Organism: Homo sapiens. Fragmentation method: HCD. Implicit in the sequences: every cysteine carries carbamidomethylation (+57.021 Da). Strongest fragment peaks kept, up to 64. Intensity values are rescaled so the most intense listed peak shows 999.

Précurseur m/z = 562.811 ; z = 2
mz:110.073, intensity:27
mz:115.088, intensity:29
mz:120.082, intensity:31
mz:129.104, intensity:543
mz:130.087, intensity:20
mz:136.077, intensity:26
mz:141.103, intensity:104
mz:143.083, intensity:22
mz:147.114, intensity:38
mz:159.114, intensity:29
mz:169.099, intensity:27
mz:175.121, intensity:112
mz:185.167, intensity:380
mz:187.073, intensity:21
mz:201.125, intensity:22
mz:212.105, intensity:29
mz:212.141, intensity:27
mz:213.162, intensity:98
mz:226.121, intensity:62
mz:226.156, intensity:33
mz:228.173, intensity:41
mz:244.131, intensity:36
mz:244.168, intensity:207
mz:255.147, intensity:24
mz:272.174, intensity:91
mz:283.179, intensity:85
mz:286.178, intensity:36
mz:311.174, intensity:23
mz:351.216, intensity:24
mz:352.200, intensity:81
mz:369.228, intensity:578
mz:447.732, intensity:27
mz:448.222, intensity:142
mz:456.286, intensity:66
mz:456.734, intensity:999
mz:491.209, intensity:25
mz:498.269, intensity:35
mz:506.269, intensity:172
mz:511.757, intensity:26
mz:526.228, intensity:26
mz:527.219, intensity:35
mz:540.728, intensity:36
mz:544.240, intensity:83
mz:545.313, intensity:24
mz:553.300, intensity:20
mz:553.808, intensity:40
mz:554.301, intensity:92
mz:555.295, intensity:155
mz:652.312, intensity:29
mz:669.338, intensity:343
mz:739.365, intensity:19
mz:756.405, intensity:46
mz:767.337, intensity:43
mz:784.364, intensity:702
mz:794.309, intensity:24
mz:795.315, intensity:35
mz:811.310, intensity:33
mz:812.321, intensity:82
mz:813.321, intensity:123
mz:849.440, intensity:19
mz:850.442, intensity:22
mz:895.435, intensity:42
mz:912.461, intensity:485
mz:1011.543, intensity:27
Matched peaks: 175.121 = y_1+, 272.174 = y_2+, 369.228 = y_3+, 498.269 = y_4+, 555.295 = y_5+, 669.338 = y_6+, 784.364 = y_7+, 912.461 = y_8+, 456.734 = y_8++, 506.269 = y_9++, 213.162 = b_2+, 456.286 = b_4+, 255.147 = y_2-NH3+, 351.216 = y_3-H2O+, 352.200 = y_3-NH3+, 652.312 = y_6-NH3+, 767.337 = y_7-NH3+, 895.435 = y_8-NH3+, 447.732 = y_8-H2O++, 448.222 = y_8-NH3++, 553.300 = b_5-NH3+, 739.365 = b_7-NH3+, 185.167 = a_2+, 553.808 = prec-H2O++, 554.301 = prec-NH3++, 187.073 = GE internal, 228.173 = VK internal, 244.131 = KD internal
Leading candidate: LVKDNGEPPR - 0.99
Modified residues: none
Formula: C48H81N15O16
Cleavages seen: 9 of 9
Neutral mass: 1123.607 Da
Order not shown by the fragments: none